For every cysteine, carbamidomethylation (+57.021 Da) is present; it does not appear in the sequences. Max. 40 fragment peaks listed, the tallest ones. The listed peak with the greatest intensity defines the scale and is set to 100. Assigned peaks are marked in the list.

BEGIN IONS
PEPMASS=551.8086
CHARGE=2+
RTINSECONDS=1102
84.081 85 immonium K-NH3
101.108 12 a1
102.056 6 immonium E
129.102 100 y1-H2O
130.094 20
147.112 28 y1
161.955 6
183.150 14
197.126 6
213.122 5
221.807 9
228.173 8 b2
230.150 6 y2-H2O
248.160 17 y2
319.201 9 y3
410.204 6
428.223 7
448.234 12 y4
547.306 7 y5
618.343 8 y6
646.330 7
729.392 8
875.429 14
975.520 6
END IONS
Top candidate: KVEQAVEATK, 0.99
Modified residues: none; Matched intensity: 73%; Cleavages seen: 7 of 9; Protein match: Helicase (SPD_0490, A0A0H2ZMK3); Taxon: Streptococcus pneumoniae; Measured neutral mass: 1101.603 Da; Stretches of unproven order: K1-V2, E3-Q4

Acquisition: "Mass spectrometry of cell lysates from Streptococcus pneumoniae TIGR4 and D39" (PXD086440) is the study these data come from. Species in the dataset: Streptococcus pneumoniae TIGR4 and Streptococcus pneumoniae D39. Filtered lysates separated on Superdex 75 SEC; fractions 4-5 concentrated (10 kDa cutoff), run on 12% SDS-PAGE, Coomassie-stained bands excised and trypsin-digested; LC-MS/MS on Q Exactive HF. Conditions of this sample: strain: TIGR4; genotype: wild type; material: cell lysate; extract: size-exclusion fractions 4-5, >10 kDa, SDS-PAGE band. The protease here was trypsin. Measurements were performed with Q Exactive HF as the instrument.